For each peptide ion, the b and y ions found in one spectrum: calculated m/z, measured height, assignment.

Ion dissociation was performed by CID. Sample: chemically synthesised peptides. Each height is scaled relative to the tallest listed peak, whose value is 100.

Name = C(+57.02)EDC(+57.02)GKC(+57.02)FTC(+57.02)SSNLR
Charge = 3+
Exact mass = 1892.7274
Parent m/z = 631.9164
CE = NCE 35
"Peak m/z","int [%]","Annotation"
"245.1426","1","y4^2"
"288.2030","2","y2"
"290.0805","12","b2"
"368.6740","10","y6^2"
"375.6309","2","b6^2"
"402.2459","4","y3"
"405.1075","15","b3"
"419.1978","5","y7^2"
"455.6462","4","b7^2"
"489.2780","22","y4"
"492.7320","6","y8^2"
"529.1804","8","b8^2"
"565.1381","12","b4"
"572.7473","8","y9^2"
"576.3100","45","y5"
"579.7043","21","b9^2"
"622.1595","4","b5"
"636.7948","1","y10^2"
"659.7196","6","b10^2"
"665.3055","24","y11^2"
"703.2356","2","b11^2"
"736.3406","62","y6"
"745.3209","34","y12^2"
"750.2545","6","b6"
"802.8344","100","y13^2"
"803.7731","25","b13^2"
"837.3883","28","y7"
"860.3151","3","b14^2"
"867.3557","10","y14^2"
"910.2852","5","b7"
"984.4567","5","y8"
"1057.3536","5","b8"
"1144.4874","3","y9"
"1158.4012","3","b9"
"1318.4319","1","b10"
$$$$

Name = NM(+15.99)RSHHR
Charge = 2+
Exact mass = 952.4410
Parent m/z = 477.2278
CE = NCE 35
"Peak m/z","int [%]","Annotation"
"175.1190","26","y1"
"253.1130","2","b4^2"
"262.0856","4","b2"
"312.1779","4","y2"
"321.6425","2","b5^2"
"346.6886","7","y5^2"
"390.1719","12","b6^2"
"418.1867","8","b3"
"420.2063","12","y6^2"
"449.2368","100","y3"
"505.2188","3","b4"
"536.2688","9","y4"
"642.2776","11","b5"
"692.3699","4","y5"
"779.3365","42","b6"
"839.4053","1","y6"
$$$$

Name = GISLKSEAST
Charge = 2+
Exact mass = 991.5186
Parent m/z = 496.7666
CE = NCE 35
"Peak m/z","int [%]","Annotation"
"171.1128","17","b2"
"207.0975","11","y2"
"250.1656","1","b5^2"
"258.1448","8","b3"
"278.1347","4","y3"
"368.1978","1","y7^2"
"371.2289","10","b4"
"393.7214","7","b8^2"
"407.1772","5","y4"
"411.7138","15","y8^2"
"437.2375","41","b9^2"
"468.2558","1","y9^2"
"586.3559","4","b6"
"622.3043","33","y6"
"715.3985","17","b7"
"735.3883","14","y7"
"786.4356","42","b8"
"822.4203","100","y8"
"873.4677","56","b9"
$$$$

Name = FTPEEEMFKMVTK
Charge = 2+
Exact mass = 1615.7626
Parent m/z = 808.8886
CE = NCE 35
"Peak m/z","int [%]","Annotation"
"248.1605","1","y2"
"249.1234","1","b2"
"346.1761","1","b3"
"347.2289","1","y3"
"377.2200","1","y6^2"
"475.2187","1","b4"
"478.2694","3","y4"
"507.2616","1","y8^2"
"570.2575","1","b9^2"
"571.7828","2","y9^2"
"604.2613","1","b5"
"606.3643","2","y5"
"635.7778","1","b10^2"
"636.3041","2","y10^2"
"684.8305","100","y11^2"
"685.3120","100","b11^2"
"733.3039","4","b6"
"735.3544","6","y12^2"
"735.8358","6","b12^2"
"753.4327","4","y6"
"864.3444","1","b7"
"884.4733","3","y7"
"1011.4128","2","b8"
"1013.5158","3","y8"
"1139.5078","1","b9"
"1142.5585","4","y9"
"1270.5482","1","b10"
"1271.6011","1","y10"
"1368.6538","6","y11"
"1369.6167","5","b11"
"1469.7014","1","y12"
"1470.6643","1","b12"
$$$$

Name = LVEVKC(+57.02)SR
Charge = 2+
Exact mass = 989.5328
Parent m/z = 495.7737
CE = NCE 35
"Peak m/z","int [%]","Annotation"
"175.1190","2","y1"
"213.1598","35","b2"
"262.1510","5","y2"
"275.6419","2","y4^2"
"325.1761","12","y5^2"
"342.2024","34","b3"
"389.6974","49","y6^2"
"422.1816","42","y3"
"439.2317","49","y7^2"
"441.2708","13","b4"
"550.2766","61","y4"
"569.3657","2","b5"
"649.3450","66","y5"
"729.3964","2","b6"
"778.3876","100","y6"
"816.4284","2","b7"
"877.4560","2","y7"
$$$$

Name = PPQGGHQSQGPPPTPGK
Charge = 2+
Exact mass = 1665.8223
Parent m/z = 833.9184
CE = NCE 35
"Peak m/z","int [%]","Annotation"
"301.1870","51","y3"
"323.1714","8","b3"
"375.7109","1","y8^2"
"380.1928","4","b4"
"395.1855","1","b8^2"
"402.2347","3","y4"
"437.2143","4","b5"
"459.2148","1","b9^2"
"487.7256","5","b10^2"
"499.2875","7","y5"
"536.2520","8","b11^2"
"547.2855","2","y11^2"
"574.2732","20","b6"
"584.7783","14","b12^2"
"596.3402","31","y6"
"633.3047","2","b13^2"
"644.3256","2","y13^2"
"672.8364","5","y14^2"
"683.8286","29","b14^2"
"693.3930","50","y7"
"702.3318","24","b7"
"732.3549","8","b15^2"
"736.8657","13","y15^2"
"750.4145","45","y8"
"760.8657","22","b16^2"
"785.3920","100","y16^2"
"789.3638","10","b8"
"878.4730","8","y9"
"917.4224","37","b9"
"965.5051","29","y10"
"974.4438","60","b10"
"1071.4966","34","b11"
"1093.5636","13","y11"
"1168.5494","12","b12"
"1230.6226","9","y12"
"1265.6022","3","b13"
"1287.6440","4","y13"
"1344.6655","13","y14"
"1366.6498","68","b14"
"1472.7241","3","y15"
"1520.7241","1","b16"
"1569.7769","1","y16"
$$$$

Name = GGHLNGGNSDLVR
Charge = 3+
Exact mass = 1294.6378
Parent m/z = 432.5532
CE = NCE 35
"Peak m/z","int [%]","Annotation"
"175.1190","19","y1"
"183.1002","1","b4^2"
"194.1394","3","y3^2"
"240.1217","1","b5^2"
"252.1091","8","b3"
"268.6324","1","b6^2"
"274.1874","51","y2"
"295.1689","25","y5^2"
"297.1432","9","b7^2"
"352.1903","26","y6^2"
"354.1646","21","b8^2"
"365.1932","8","b4"
"380.7010","26","y7^2"
"387.2714","73","y3"
"397.6806","37","b9^2"
"409.2118","11","y8^2"
"455.1941","59","b10^2"
"466.2332","5","y9^2"
"479.2361","13","b5"
"502.2984","100","y4"
"511.7361","10","b11^2"
"522.7753","2","y10^2"
"536.2576","9","b6"
"561.2703","11","b12^2"
"589.3304","55","y5"
"591.3047","5","y11^2"
"593.2791","31","b7"
"619.8154","2","y12^2"
"703.3734","12","y6"
"707.3220","26","b8"
"760.3948","1","y7"
"794.3540","2","b9"
"909.3809","1","b10"
"1022.4650","1","b11"
$$$$